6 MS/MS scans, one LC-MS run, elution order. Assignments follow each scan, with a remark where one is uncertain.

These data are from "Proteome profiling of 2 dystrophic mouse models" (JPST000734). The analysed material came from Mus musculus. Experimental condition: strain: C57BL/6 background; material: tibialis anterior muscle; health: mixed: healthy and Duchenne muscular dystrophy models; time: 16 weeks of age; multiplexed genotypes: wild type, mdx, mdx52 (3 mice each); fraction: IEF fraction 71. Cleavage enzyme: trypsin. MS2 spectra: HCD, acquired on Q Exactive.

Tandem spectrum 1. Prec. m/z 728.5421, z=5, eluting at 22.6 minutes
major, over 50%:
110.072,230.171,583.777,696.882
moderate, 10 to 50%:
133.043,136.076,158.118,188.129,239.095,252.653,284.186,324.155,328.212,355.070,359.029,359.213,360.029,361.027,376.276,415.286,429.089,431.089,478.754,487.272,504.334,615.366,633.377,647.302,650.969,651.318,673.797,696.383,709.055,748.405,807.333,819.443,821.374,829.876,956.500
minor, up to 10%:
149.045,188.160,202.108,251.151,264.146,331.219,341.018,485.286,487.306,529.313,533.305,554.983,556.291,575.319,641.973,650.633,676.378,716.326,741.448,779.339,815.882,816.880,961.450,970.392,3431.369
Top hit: (+229.16)-EQC(+57.02)C(+57.02)YNC(+57.02)GK(+229.16)PGHLARDC(+57.02)DHADEQK(+229.16) with an M+3 precursor
Probability: 60%
Competing matches: (+229.16)-EQC(+57.02)C(+57.02)YN(+0.98)C(+57.02)GK(+229.16)PGHLARDC(+57.02)DHADEQK(+229.16) with an M+2 precursor (confidence 40%)
A deamidated peptide is hard to tell from a heavier isotope of the unmodified one.
Peak annotations under the best match:
cleaved tag 230.171
immonium H 110.072
immonium Y 136.076
y1 376.276
y4 748.405
y3 633.377
b3 647.302
b9++ 829.876
immonium C(cam) 133.043
y5 819.443
b2 487.272
y9++ 673.797
b1 359.213
y2 504.334
y6 956.500
b12+++ 13C 650.969
b4 807.333
y6++ 478.754
y3-H2O 615.366
a4 779.339
y2-NH3 487.306
b5 970.392
a1 331.219
int. C(+57.02)GK(+229.16) 575.319
b12+++ 650.633

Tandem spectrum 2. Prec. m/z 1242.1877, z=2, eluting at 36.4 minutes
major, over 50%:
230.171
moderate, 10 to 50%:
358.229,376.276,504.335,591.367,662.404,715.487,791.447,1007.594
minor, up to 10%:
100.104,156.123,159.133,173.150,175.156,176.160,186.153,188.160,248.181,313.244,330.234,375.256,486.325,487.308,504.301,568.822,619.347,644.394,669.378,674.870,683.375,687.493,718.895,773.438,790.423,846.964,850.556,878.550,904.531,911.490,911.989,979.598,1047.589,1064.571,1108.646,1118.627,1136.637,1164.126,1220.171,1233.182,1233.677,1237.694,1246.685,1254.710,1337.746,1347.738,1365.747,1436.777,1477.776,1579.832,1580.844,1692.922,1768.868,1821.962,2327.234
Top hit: (+229.16)-QK(+229.16)YEETQAE(+14.02)LEASQK(+229.16)
Probability: 90%
Competing matches: none
Peak annotations:
cleaved tag 230.171
y1 376.276
y3 591.367
y4 662.404
y2 504.335
b2 715.487
b1 358.229
y5 791.447
b4 1007.594
a1 330.234
b3 878.550
b9++ 790.423
y6 904.531
b7++ 683.375
b8++ 718.895
b5 1136.637
a2 687.493
a3 850.556
b8 1436.777
b7 1365.747
parent-NH3++ 1233.677
y7 1047.589
y2-NH3 487.308
y8 1118.627
a4 979.598
b9 13C 1580.844
y10 1347.738
a5 1108.646
b11++ 13C 911.989
b6 1237.694
b9 1579.832
b10++ 846.964
y9 1246.685
b11 1821.962
b10 1692.922
parent-H2O++ 1233.182
y2-H2O 486.325
b11++ 911.490
y5-H2O 773.438
y13 1768.868
y4-H2O 644.394
a7 1337.746

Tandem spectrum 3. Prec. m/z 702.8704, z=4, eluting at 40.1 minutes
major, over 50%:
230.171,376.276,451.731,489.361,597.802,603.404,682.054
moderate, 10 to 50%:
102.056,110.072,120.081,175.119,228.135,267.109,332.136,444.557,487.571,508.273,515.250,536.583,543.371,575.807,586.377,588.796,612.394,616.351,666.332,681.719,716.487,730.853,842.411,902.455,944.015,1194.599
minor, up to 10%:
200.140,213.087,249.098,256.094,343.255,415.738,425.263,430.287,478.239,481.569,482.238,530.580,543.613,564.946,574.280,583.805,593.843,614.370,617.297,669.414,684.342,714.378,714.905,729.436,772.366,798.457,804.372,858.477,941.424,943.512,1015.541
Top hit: not identified

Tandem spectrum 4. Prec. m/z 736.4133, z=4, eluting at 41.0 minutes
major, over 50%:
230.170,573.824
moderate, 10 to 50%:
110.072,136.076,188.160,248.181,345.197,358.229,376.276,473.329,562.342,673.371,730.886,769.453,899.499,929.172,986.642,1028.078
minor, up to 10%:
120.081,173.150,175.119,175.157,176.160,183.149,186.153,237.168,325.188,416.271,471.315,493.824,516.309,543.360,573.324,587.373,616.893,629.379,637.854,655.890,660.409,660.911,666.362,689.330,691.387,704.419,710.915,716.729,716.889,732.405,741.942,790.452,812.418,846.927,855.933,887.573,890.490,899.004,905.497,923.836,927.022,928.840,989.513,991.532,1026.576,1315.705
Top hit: (+229.16)-DVTK(+229.16)EDQGEYSFVVD(-18.01)GK(+229.16)K(+229.16)
Probability: 85%
Competing matches: none
Peak annotations:
cleaved tag 230.170
b6++ 573.824
y1 376.276
b1 345.197
immonium Y 136.076
y5 986.642
b9++ 730.886
y9++ 741.942
b8++ 666.362
y4 887.573
b7++ 637.854
b11-H2O++ 846.927
y5++ 493.824
y7++ 616.893
b5++ 516.309
y6++ 543.360
b11++ 855.933
y12-NH3++ 890.490
b10++ 812.418
y12++ 899.004
immonium F 120.081
a2 416.271
y8++ 660.409

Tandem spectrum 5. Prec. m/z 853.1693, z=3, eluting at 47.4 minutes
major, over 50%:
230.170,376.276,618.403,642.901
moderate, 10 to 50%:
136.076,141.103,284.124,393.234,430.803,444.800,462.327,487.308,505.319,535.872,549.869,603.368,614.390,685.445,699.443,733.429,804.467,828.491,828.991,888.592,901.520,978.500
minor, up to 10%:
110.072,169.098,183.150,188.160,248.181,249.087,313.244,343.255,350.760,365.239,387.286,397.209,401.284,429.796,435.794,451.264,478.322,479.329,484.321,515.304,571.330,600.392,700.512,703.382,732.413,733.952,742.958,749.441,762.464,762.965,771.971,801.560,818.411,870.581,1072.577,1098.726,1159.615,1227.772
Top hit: (+229.16)-LK(+229.16)TSPIEGLSGNPADLEK(+229.16) with an M+1 precursor
Probability: 99%
Competing matches: none
Peak annotations:
cleaved tag 230.170
b8++ 642.901
y1 376.276
y3 618.403
y6 901.520
y2 505.319
b4++ 444.800
b7++ 614.390
y4 733.429
int. PAD 284.124
b6++ 549.869
b9++ 699.443
b12++ 13C 828.991
y2-H2O 487.308
y5 804.467
b12++ 828.491
int. PA-CO 141.103
b4 888.592
y6++ 451.264
int. PA 169.098
y3-H2O 600.392
b4-H2O++ 435.794
b10++ 742.958
b10-H2O++ 733.952
b2 700.512
b3++ 401.284
y9 1159.615
b11-H2O++ 13C 762.965
b5-H2O++ 484.321
y8 1072.577
b11-H2O++ 762.464
b7 1227.772
int. PIEG 397.209
b4-H2O 870.581
b1 343.255
b2++ 350.760
b3 801.560
b6 1098.726

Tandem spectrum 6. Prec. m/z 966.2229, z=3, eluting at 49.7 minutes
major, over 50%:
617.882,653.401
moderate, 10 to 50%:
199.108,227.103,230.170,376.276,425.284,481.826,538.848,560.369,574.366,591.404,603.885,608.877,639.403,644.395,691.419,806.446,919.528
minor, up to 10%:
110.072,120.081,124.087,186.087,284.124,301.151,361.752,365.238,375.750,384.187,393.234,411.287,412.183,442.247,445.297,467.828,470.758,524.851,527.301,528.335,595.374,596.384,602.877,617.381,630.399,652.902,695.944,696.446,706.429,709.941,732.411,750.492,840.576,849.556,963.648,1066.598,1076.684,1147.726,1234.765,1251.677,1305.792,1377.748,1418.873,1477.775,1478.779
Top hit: (+229.16)-YK(+229.16)VLNASAIPEGQFIDSK(+100.02)K(+229.16) with an M+1 precursor
Probability: 90%
Competing matches: none
Peak annotations:
b7++ 617.882
b8++ 653.401
b6++ 574.366
b7-H2O++ 608.877
b5++ 538.848
cleaved tag 230.170
b8-H2O++ 644.395
y3 691.419
y4 806.446
y1 376.276
int. PE 227.103
b4++ 481.826
b3++ 425.284
y5 919.528
int. PE-CO 199.108
b8 1305.792
y10 13C 1478.779
int. PEG 284.124
b2++ 375.750
b9++ 709.941
int. NA 186.087
y10 1477.775
b1 393.234
int. PEGQ 412.183
immonium F 120.081
y6 1066.598
b3 849.556
b7 1234.765
b2 750.492
b9 1418.873
a1 365.238
b5 1076.684
b6 1147.726
y8 1251.677